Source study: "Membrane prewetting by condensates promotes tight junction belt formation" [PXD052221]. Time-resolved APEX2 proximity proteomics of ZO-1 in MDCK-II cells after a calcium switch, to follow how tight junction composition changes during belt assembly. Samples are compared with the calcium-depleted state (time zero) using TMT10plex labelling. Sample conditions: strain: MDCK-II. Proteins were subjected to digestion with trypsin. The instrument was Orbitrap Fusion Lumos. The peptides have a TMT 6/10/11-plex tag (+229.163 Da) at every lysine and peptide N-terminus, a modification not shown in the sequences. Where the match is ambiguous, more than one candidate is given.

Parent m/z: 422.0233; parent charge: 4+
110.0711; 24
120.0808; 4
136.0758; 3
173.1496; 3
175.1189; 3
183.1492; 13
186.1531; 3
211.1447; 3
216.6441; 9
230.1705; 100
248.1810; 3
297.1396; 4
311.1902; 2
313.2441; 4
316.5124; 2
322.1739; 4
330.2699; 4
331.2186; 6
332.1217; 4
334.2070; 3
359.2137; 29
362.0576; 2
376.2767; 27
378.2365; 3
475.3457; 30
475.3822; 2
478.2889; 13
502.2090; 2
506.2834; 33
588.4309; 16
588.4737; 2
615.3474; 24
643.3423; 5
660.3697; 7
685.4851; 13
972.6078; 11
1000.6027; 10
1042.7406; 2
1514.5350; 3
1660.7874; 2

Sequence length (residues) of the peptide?
Length: 8 residues.

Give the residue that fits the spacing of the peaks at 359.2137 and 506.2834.
A difference of 147.0697 is observed; it matches phenylalanine (F), residue mass 147.0684.

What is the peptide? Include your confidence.
EFHKPLVK (confidence 99%)

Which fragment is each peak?
110.0711 -> H immonium, 120.0808 -> F immonium, 183.1492 -> int PL-CO, 211.1447 -> int PL, 230.1705 -> tag ion, 322.1739 -> b3(2+), 331.2186 -> a1, 334.2070 -> b4(3+), 359.2137 -> b1, 376.2767 -> y1, 475.3457 -> y2, 478.2889 -> a2, 506.2834 -> b2, 588.4309 -> y3, 615.3474 -> a3, 643.3423 -> b3, 685.4851 -> y4, 972.6078 -> a4, 1000.6027 -> b4, 1042.7406 -> y5

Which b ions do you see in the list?
b1, b2, b3 and b4.

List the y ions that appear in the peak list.
y1, y2, y3, y4 and y5.

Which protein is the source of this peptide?
Cytoplasmic polyadenylation element binding protein 2 (CPEB2, A0A8P0T5A9), residues 1048 to 1055 (shared; other genes: 11).

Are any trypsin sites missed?
The peptide contains none.